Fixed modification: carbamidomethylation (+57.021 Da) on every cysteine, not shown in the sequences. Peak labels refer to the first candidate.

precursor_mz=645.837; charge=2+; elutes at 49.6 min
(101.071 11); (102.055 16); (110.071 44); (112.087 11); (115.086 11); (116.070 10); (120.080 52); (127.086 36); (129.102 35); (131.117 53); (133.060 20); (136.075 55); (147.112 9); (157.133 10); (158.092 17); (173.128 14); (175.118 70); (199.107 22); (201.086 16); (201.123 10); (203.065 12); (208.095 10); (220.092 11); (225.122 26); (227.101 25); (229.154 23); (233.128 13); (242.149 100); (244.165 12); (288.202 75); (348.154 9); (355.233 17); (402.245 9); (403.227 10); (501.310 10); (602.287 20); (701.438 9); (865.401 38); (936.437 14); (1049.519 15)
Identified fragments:
y(1): 175.12
y(2): 288.20
y(3): 403.23
y(7): 865.40
y(8): 936.44
y(9): 1049.52
b(2): 242.15
b(3): 355.23
y(1)-NH3: 158.09
b(2)-NH3: 225.12
internal SD: 203.07
internal PYS: 348.15
immonium Q: 101.07
immonium R-NH3: 112.09
immonium Y: 136.08
Suggested sequence: LQLAPYSDDLR (0.99)
PTMs: none
Calculated monoisotopic mass: 1289.6616 Da
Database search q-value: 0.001
Taxon: Vicugna pacos

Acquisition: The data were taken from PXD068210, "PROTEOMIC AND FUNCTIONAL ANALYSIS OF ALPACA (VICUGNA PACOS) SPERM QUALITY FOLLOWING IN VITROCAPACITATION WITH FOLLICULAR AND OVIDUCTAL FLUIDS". Organism: Vicugna pacos. The sample: material: follicular fluid; time: preovulatory (7-9 mm follicles). Digestion protease: trypsin. The peptide ions were fragmented by HCD; the mass spectrometer was Q Exactive.